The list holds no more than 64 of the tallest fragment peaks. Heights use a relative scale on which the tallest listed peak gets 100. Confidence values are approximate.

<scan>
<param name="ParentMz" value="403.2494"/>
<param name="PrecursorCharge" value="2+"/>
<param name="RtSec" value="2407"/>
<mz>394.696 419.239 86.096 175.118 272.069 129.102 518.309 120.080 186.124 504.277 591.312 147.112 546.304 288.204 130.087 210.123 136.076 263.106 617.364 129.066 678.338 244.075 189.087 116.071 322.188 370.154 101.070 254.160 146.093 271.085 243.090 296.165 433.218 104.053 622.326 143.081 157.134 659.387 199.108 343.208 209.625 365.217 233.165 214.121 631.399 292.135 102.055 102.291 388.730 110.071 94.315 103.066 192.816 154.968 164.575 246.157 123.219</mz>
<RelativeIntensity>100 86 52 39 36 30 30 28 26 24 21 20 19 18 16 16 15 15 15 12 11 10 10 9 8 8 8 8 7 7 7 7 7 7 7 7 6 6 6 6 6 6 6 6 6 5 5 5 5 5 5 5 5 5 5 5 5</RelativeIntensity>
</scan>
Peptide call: TPPHLLK
Confidence: 0.95
Modifications: none | Chemical formula: C38H64N10O9 | Calculated mass: 804.4858 Da | Error: -1.9 ppm | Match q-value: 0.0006 | Protein: Polypeptide N-acetylgalactosaminyltransferase (Galnt18, A0A8C2MF70) | Neutral mass: 804.484 Da
Ions assigned: 86.10 immonium L/I; 110.07 immonium H; 129.10 y1-18; 130.09 y1-17; 147.11 y1; 199.11 b2; 296.17 b3; 433.22 b4; 518.31 a5; 546.30 b5; 659.39 b6

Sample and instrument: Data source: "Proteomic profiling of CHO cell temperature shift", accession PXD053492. The sample comes from Cricetulus griseus. The sample: strain: CHO-K1 (monoclonal antibody producing); material: cells; medium: SFM-II; treatment: temperature shift to 31 °C. Protease for the digest: trypsin. Acquisition: HCD on Orbitrap Eclipse.